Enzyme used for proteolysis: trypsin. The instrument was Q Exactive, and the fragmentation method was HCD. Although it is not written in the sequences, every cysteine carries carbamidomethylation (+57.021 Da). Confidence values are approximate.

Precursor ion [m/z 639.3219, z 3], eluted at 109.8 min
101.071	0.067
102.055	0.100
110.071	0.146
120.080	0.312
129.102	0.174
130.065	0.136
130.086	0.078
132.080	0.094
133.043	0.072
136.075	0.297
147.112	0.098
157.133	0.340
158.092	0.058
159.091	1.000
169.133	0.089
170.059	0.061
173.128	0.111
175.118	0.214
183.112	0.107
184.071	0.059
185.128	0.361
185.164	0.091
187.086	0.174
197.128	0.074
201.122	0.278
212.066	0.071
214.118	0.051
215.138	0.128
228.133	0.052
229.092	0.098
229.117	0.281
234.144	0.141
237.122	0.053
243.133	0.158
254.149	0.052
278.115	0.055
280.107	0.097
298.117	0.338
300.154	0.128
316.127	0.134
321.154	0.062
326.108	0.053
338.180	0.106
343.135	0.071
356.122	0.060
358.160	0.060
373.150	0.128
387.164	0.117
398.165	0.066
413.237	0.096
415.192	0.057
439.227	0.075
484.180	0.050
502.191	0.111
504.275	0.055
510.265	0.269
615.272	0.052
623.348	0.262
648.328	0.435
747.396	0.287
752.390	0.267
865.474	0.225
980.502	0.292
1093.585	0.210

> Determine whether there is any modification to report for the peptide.
Yes, the following: acetylation on the N-terminus.

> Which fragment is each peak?
- y1 +K, 147.112
- y2 +S, 234.144
- y5 +GNV, 504.275
- y7 +GS, 648.328
- y8 +V, 747.396
- b2 +[Acetyl]-SW, 316.127
- b3 +A, 387.164
- b4 +D, 502.191
- b5 +L, 615.272
- y1-H2O, 129.102
- y1-NH3, 130.086
- b2-H2O, 298.117
- b4-H2O, 484.180
- a1, 102.055
- internal ADL, 300.154
- internal NNN, 343.135
- internal WAD, 373.150
- immonium W, 159.091

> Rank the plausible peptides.
[Acetyl]-SWADLVNNNLVGSGNVSK (confidence 99%)
Another precursor seems to contribute: LALDLEIATYR (2+), giving y1 175.118, b2 185.128, y2 338.180, b4 413.237, y3 439.227, y4 510.265, y5 623.348, y6 752.390, y7 865.474, y8 980.502, y9 1093.585